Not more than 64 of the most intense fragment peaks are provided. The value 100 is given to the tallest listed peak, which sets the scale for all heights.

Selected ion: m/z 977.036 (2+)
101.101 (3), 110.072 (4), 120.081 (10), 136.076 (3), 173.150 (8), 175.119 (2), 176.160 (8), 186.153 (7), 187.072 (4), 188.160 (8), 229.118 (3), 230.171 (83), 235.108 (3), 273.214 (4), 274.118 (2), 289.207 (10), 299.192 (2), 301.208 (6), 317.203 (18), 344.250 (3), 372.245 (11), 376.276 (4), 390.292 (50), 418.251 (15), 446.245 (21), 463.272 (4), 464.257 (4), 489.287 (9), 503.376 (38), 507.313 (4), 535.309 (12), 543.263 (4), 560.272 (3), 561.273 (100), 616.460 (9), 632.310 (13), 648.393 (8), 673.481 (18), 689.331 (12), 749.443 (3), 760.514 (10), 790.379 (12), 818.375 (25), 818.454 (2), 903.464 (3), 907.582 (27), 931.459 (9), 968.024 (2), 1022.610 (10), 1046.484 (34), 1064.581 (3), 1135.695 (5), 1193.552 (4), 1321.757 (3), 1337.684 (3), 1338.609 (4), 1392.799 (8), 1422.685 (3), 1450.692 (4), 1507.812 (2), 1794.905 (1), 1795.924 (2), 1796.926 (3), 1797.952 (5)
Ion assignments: none made
Candidates: none found
Measured neutral mass: 1952.057 Da

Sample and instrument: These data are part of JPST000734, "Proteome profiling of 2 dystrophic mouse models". The sample comes from Mus musculus. Experimental condition: strain: C57BL/6 background; material: tibialis anterior muscle; health: mixed: healthy and Duchenne muscular dystrophy models; time: 80 weeks of age; multiplexed genotypes: wild type, mdx, mdx52 (3 mice each); fraction: IEF fraction 31. Digest: trypsin. Tandem mass spectra were obtained on Q Exactive by means of HCD fragmentation.